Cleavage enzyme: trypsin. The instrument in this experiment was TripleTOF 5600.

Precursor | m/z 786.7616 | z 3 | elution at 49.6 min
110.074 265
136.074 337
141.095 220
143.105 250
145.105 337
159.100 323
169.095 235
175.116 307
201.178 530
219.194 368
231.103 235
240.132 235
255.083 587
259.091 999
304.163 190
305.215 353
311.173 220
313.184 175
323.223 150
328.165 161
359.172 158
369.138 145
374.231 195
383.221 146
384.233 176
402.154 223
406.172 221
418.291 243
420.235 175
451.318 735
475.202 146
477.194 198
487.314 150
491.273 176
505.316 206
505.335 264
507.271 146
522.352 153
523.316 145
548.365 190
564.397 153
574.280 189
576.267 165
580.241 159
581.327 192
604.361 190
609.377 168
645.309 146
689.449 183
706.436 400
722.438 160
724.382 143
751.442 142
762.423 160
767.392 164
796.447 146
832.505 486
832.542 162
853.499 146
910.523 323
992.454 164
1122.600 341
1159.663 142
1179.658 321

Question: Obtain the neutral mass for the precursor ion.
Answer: 2357.263 Da, i.e. (m/z − 1.00728) × 3.

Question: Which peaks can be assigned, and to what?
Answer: {"imm H": 110.074, "y1+": 175.116, "y3+": 383.221, "b2-H2O+": 487.314, "b2+": 505.335, "y5+": 609.377, "y6+": 706.436, "y7+": 853.499, "y8+": 910.523, "y10+": 1122.600, "b8+": 1179.658}

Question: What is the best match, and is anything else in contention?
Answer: (+304.21)-SLPFTVTEGPDGFPLIHAR [high]

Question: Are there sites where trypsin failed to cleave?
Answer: No missed cleavages.

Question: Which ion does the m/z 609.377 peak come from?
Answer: mz=609.377; ion=y5+; description=the last 5 residues (LIHAR), charge 1+

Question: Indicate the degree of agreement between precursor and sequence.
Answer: The deviation from the calculated m/z of 786.7635 is -2.4 ppm.